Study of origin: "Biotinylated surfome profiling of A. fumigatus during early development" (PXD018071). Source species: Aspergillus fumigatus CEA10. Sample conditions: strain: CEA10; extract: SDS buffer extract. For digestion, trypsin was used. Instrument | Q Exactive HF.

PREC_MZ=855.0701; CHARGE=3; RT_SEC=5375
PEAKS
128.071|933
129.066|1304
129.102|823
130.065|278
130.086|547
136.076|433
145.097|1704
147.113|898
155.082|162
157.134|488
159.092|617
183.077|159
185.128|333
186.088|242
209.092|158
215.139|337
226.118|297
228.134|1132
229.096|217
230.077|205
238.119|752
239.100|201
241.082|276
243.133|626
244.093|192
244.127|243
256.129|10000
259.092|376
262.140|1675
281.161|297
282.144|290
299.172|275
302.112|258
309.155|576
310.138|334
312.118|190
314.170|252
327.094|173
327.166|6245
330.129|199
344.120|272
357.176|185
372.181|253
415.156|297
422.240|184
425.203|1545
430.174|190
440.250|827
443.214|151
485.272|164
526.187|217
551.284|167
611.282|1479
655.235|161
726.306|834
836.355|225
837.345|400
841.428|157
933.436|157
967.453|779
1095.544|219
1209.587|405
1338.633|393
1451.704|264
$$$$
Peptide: [+27.9949]-VQALEEANNDLENKIQDWYDK, 80%
Measured neutral mass: 2562.188 Da
Annotation: {"y1 +K": 147.113, "y2 +D": 262.140, "y3 +Y": 425.203, "y4 +W": 611.282, "y5 +D": 726.306, "y7 +IQ": 967.453, "y8 +K": 1095.544, "y9 +N": 1209.587, "y10 +E": 1338.633, "y11 +L": 1451.704, "y15²⁺": 933.436, "b1 +[+27.9949]-V": 128.071, "b2 +Q": 256.129, "b3 +A": 327.166, "b4 +L": 440.250, "y1-H2O": 129.102, "y1-NH3": 130.086, "y2-H2O": 244.127, "y6-H2O": 836.355, "y6-NH3": 837.345, "b2-H2O": 238.119, "b2-NH3": 239.100, "b3-H2O": 309.155, "b3-NH3": 310.138, "b4-H2O": 422.240, "b5-H2O": 551.284, "a2": 228.134, "a3": 299.172, "AL-CO internal": 157.134, "AL internal": 185.128, "AN internal": 186.088, "LE-CO internal": 215.139, "ND internal": 230.077, "EE-H2O internal": 241.082, "LE internal": 243.133, "EN internal": 244.093, "EE internal": 259.092, "DW internal": 302.112, "EEA-H2O internal": 312.118, "ALE internal": 314.170, "EEA internal": 330.129, "NND internal": 344.120, "LEN internal": 357.176, "ANND internal": 415.156, "QDW internal": 430.174, "ALEE internal": 443.214, "LENK internal": 485.272, "imm(Y)": 136.076, "imm(W)": 159.092}